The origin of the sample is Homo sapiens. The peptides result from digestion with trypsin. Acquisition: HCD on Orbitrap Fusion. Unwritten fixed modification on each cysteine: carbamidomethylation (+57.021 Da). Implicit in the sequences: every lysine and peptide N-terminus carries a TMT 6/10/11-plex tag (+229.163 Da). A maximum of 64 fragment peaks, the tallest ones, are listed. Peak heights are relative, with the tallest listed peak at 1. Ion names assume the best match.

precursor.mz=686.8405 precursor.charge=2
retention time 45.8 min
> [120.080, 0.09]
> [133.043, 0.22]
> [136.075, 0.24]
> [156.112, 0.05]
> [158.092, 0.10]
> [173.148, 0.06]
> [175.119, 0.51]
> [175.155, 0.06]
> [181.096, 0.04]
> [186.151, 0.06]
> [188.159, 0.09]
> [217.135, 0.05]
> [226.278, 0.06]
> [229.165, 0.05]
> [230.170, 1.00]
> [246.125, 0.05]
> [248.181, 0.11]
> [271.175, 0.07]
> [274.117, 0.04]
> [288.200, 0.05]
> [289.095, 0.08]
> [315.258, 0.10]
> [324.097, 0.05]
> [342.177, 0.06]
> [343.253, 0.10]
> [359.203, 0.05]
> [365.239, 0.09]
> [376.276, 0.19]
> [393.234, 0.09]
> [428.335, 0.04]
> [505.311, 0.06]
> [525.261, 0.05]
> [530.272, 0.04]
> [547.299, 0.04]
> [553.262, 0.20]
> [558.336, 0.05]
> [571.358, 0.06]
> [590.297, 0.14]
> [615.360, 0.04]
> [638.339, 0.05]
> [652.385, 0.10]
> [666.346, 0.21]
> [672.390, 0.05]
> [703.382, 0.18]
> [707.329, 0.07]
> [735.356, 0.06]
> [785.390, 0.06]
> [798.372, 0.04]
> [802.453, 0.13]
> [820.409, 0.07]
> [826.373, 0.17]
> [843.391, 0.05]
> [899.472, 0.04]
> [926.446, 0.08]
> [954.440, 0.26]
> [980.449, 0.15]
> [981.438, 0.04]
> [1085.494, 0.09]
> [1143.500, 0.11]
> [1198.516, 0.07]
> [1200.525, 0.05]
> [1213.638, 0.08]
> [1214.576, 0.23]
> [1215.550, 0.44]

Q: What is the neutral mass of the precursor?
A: Neutral mass: 1371.666 Da; formula: (m/z − 1.00728) × 2.

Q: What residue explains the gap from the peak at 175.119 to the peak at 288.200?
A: The interval measures 113.081 and matches leucine or isoleucine (L/I), residue mass 113.084.

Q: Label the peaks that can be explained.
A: 175.119: y(1), 288.200: y(2), 547.299: y(4), 707.329: y(5), 820.409: y(6), 980.449: y(7), 393.234: b(1), 553.262: b(2), 666.346: b(3), 826.373: b(4), 954.440: b(5), 1085.494: b(6), 158.092: y(1)-NH3, 271.175: y(2)-NH3, 530.272: y(4)-NH3, 365.239: a(1), 525.261: a(2), 133.043: imm C(cam), 136.075: imm Y, 230.170: tag ion

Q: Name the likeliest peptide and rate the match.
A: YCLCQMLR - near certain, 99%

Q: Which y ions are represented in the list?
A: y1, y2, y4, y5, y6 and y7.

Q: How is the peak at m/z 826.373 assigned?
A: The signal at m/z 826.373 is annotated b(4): the first 4 residues (YCLC), charge 1+.